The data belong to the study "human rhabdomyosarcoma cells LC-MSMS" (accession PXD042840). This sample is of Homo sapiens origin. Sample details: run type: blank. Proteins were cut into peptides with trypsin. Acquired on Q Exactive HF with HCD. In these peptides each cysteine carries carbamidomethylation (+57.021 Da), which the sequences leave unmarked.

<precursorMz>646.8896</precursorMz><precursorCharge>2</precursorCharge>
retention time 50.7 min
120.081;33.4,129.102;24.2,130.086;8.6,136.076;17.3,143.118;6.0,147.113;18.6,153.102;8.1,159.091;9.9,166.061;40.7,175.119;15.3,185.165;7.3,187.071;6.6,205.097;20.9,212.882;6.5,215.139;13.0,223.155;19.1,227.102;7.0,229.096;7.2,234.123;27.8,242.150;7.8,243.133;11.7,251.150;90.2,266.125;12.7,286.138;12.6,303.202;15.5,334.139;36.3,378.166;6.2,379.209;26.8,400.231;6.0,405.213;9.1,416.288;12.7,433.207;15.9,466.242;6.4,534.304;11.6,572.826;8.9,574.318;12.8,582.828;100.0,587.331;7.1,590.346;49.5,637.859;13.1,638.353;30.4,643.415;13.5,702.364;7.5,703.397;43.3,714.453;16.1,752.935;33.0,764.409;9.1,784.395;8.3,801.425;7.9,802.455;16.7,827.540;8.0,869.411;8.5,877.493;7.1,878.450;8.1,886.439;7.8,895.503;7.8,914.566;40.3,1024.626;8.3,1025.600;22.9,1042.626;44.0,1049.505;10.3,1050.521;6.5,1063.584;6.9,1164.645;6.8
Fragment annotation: 129.10 = y1-H2O; 130.09 = y1-NH3; 147.11 = y1; 223.16 = a2; 242.15 = int(LAG); 251.15 = b2; 303.20 = y3; 379.21 = b3; 416.29 = y4; 466.24 = b4; 590.35 = y12²⁺; 643.42 = y7; 714.45 = y8; 764.41 = b8; 827.54 = y9; 877.49 = b9; 914.57 = y10; 1024.63 = y11-H2O; 1025.60 = y11-NH3; 1042.63 = y11
Potential peptides:
  IHQSLAGGIIGVK: high, 99%
Theoretical neutral mass: 1291.7612 Da
Cleavages seen: 10 of 12
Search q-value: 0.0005
Protein: Heterogeneous nuclear ribonucleoprotein K (HNRNPK, P61978)
Position in protein: 151-163
Taxon: Homo sapiens
Neutral mass: 1291.765 Da
Peptide ends: one end was not made by the enzyme